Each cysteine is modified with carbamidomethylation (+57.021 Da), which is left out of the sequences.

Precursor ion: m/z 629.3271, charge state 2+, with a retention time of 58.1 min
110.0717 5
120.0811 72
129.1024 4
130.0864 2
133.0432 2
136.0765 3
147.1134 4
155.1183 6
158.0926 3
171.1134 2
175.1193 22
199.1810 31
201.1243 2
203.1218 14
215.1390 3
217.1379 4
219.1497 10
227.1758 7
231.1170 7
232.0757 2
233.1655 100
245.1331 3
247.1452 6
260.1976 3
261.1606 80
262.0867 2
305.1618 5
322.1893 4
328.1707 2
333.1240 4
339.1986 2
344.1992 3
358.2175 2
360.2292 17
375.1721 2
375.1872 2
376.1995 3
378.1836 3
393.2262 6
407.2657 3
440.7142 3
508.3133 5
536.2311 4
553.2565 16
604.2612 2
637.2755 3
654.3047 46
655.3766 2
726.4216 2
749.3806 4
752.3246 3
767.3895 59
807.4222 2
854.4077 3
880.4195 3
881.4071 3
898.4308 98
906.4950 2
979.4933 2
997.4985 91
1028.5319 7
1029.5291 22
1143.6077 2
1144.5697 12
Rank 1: LFVMLTCAFR
Posterior probability: 99%
Could also be: none
PTMs: only the fixed ones
Error: -1.1 ppm
Source protein: Arrestin-C (ARR3, P36575)
Residues: 49-58
Residues the ladder does not order: none
Matched peaks: {"120.0811": "F immonium", "133.0432": "C(cam) immonium", "158.0926": "y1-17", "175.1193": "y1", "203.1218": "VM-28 internal", "215.1390": "LT internal", "217.1379": "ML-28 internal", "219.1497": "FV-28 internal", "231.1170": "VM internal", "232.0757": "CA internal", "233.1655": "a2", "245.1331": "ML internal", "247.1452": "FV internal", "261.1606": "b2", "262.0867": "TC internal", "305.1618": "y2-17", "322.1893": "y2", "333.1240": "TCA internal", "344.1992": "VML internal", "360.2292": "b3", "375.1721": "LTC internal", "376.1995": "y3-17", "378.1836": "FVM internal", "393.2262": "y3", "440.7142": "y7-18^2", "536.2311": "y4-17", "553.2565": "y4", "637.2755": "y5-17", "654.3047": "y5", "749.3806": "y6-18", "767.3895": "y6", "880.4195": "y7-18", "881.4071": "y7-17", "898.4308": "y7", "979.4933": "y8-18", "997.4985": "y8", "1144.5697": "y9"}

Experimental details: Sample species: Homo sapiens. The sample: clinical group: histologically normal; time: adult; material: retina; extract: SDS-PAGE gel protein fractionation; method: gel fractionation, LTQ Orbitrap Velos; fraction: 17. Protein cleavage by trypsin. Peptide fragmentation: HCD.